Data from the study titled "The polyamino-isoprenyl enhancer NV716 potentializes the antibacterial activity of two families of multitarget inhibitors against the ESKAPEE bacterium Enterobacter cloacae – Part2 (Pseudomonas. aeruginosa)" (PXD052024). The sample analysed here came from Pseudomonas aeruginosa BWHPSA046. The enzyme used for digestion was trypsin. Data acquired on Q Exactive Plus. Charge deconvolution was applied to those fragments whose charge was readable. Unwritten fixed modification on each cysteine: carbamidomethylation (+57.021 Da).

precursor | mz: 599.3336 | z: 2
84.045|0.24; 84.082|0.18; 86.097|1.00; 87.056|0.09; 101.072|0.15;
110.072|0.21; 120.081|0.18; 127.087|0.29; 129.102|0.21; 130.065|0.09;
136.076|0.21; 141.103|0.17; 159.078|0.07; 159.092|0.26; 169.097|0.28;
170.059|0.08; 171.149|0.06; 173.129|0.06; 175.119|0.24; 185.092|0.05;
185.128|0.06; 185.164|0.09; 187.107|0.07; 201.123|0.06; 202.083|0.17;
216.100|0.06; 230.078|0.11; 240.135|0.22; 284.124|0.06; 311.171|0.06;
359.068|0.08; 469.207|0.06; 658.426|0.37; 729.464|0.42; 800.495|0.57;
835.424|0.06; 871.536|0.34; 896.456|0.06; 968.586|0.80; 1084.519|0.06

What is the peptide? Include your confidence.
NDPAAAGSLLLR
Confidence: 99%

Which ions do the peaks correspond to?
mz,ion
86.097,L/I immonium
87.056,a1+
141.103,PA-CO internal
169.097,PA internal
173.129,SL-CO internal
175.119,y1+
201.123,SL internal
202.083,a2+
216.100,AGS internal
230.078,b2+
240.135,PAA internal
284.124,DPA internal
311.171,PAAA internal
469.207,b5+
658.426,y6+
729.464,y7+
800.495,y8+
871.536,y9+
968.586,y10+

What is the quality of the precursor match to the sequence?
The mass error is +1.1 ppm, as the calculated m/z is 599.3329.

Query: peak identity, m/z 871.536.
The peak at m/z 871.536 is assigned to y9+, which represents the last 9 residues (AAAGSLLLR), charge 1+.